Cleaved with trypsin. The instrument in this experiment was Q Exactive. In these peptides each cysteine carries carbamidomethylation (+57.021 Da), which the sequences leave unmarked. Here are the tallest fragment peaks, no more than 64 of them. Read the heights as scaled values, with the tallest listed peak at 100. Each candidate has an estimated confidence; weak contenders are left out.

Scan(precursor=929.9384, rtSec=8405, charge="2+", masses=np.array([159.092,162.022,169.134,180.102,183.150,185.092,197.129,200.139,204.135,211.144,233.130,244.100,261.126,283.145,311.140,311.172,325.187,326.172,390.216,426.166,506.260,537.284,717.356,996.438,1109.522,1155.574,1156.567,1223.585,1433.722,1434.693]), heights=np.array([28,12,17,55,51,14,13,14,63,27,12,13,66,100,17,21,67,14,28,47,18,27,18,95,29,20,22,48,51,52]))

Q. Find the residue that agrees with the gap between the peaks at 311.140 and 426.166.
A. A difference of 115.026 is observed; it matches aspartate (D), residue mass 115.027.

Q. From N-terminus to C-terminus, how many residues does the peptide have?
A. 15 residues in total.

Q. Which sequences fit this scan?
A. FYDPLNLSEQDFWGK (very high)

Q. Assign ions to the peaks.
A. 159.092 [immonium W]; 183.150 [internal-PL-28]; 204.135 [y2]; 211.144 [internal-PL]; 283.145 [a2]; 311.140 [b2]; 325.187 [internal-PLN]; 326.172 [internal-DPL]; 390.216 [y3]; 426.166 [b3]; 537.284 [y4]; 717.356 [y12^2]; 996.438 [y8]; 1109.522 [y9]; 1223.585 [y10]; 1433.722 [y12]

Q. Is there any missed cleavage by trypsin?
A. No missed cleavages.

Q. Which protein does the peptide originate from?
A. Rhamnosyl O-methyltransferase (THAPSDRAFT_10219, B8CDK8, Thalassiosira pseudonana), residues 49 to 63.